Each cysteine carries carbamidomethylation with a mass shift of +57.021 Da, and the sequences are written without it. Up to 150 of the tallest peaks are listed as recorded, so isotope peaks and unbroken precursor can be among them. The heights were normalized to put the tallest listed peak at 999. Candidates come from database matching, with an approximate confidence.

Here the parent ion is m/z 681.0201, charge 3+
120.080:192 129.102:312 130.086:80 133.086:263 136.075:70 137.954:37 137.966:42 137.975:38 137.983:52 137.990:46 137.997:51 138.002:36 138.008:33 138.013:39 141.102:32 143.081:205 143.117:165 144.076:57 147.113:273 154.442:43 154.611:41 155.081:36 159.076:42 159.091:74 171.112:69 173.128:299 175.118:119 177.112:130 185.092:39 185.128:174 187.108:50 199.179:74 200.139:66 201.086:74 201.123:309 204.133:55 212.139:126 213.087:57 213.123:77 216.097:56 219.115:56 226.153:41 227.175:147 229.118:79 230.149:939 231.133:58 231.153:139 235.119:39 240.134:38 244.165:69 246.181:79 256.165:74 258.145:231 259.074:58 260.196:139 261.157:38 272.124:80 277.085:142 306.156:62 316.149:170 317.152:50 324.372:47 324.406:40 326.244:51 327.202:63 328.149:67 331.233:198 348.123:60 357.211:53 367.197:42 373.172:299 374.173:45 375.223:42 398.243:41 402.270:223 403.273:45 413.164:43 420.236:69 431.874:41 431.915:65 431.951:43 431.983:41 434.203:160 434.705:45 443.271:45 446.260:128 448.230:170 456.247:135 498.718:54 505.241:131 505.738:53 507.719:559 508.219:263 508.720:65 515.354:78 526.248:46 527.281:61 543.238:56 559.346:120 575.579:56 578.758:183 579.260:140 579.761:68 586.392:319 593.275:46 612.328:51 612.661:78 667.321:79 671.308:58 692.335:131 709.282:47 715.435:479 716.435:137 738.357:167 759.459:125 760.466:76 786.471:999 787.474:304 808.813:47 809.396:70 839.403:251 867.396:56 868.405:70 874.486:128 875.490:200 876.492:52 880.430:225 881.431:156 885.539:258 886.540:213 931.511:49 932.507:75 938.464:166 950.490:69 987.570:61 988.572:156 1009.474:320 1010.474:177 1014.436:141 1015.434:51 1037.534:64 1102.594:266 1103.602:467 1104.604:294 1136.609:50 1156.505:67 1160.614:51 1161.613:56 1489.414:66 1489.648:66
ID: AAPAHPTYAEM(+15.99)VAEAIAALK
ID confidence: 0.99
Molecular formula: C91H145N23O28S; Theoretical neutral mass: 2040.0350 Da; Error: +1.7 ppm; Explained intensity: 37%; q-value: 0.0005; From protein: H15 domain-containing protein (LOC123105439, A0A3B6KRY8); Neutral mass: 2040.038 Da; Order not shown by the fragments: A4-H5, P6-Y8
Peak assignments: y1 = 147.113, y2 = 260.196, y3 = 331.233, y4 = 402.270, y5 = 515.354, y6 = 586.392, y7 = 715.435, y8 = 786.471, y9 = 885.539, y9++ = 443.271, y11 = 1161.613, b2 = 143.081, b3 = 240.134, b5 = 448.230, b8 = 809.396, b9 = 880.430, b10 = 1009.474, b10++ = 505.241, b11 = 1156.505, b11++ = 578.758, y1-H2O = 129.102, y1-NH3 = 130.086, a3 = 212.139, a5 = 420.236, int(AIA) = 256.165, int(AEA) = 272.124, int(PAH) = 306.156, int(AIAA) = 327.202, int(AEM(+15.99)) = 348.123, int(PAHPTY) = 667.321, int(PTYAEM(+15.99)) = 709.282, Y immonium = 136.075, y4 13C = 403.273, b10++ 13C = 505.738, b11++ 13C = 579.260, b11++ 13C2 = 579.761, y7 13C = 716.435, y8 13C = 787.474, b9 13C = 881.431, y9 13C = 886.540, b10 13C = 1010.474

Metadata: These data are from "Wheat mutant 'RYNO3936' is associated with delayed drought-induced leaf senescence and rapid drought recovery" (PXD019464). The specimen is from Triticum aestivum. Wheat mutant RYNO3936 and its wild-type parent Tugela DN were subjected to water deficit stress and re-watering. Leaf proteomes were compared over time (day 0, 7, 14, 21) by iTRAQ LC-MS. Peptides were generated by digestion with trypsin. The experiment used Orbitrap Fusion as its mass spectrometer.